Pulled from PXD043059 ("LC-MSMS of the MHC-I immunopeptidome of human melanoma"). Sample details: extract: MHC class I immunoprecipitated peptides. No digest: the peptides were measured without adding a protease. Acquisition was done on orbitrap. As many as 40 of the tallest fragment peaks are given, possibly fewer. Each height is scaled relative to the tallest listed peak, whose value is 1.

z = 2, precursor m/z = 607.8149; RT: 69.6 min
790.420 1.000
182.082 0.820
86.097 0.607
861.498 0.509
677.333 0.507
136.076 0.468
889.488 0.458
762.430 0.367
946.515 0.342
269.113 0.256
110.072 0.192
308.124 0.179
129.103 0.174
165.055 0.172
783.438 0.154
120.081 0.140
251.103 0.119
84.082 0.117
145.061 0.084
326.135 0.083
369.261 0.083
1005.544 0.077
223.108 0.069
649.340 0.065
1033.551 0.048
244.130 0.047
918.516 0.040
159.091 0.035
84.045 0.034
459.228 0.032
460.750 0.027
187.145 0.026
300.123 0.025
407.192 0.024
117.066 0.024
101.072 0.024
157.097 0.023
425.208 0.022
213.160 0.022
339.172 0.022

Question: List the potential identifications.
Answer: RTSNFALVGSY (prob. 99%)

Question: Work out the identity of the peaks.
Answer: 182.082 -> y1 | 269.113 -> y2 | 326.135 -> y3 | 425.208 -> y4 | 459.228 -> b4 | 677.333 -> b6 | 339.172 -> b6(2+) | 790.420 -> b7 | 889.488 -> b8 | 946.515 -> b9 | 1033.551 -> b10 | 251.103 -> y2-H2O | 308.124 -> y3-H2O | 407.192 -> y4-H2O | 649.340 -> a6 | 762.430 -> a7 | 861.498 -> a8 | 918.516 -> a9 | 1005.544 -> a10 | 117.066 -> internal GS-CO | 129.103 -> internal VG-CO | 145.061 -> internal GS | 157.097 -> internal VG | 213.160 -> internal LV | 244.130 -> internal VGS | 86.097 -> immonium L/I | 120.081 -> immonium F | 136.076 -> immonium Y

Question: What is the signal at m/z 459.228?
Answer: m/z 459.228 is due to b4, that is, the first 4 residues (RTSN), charge 1+.

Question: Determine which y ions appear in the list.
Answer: y1, y2, y3 and y4.

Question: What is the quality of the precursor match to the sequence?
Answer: Calculated m/z: 607.8118; error: +5.0 ppm.

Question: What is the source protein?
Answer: Anillin (ANLN, Q9NQW6), residues 935 to 945.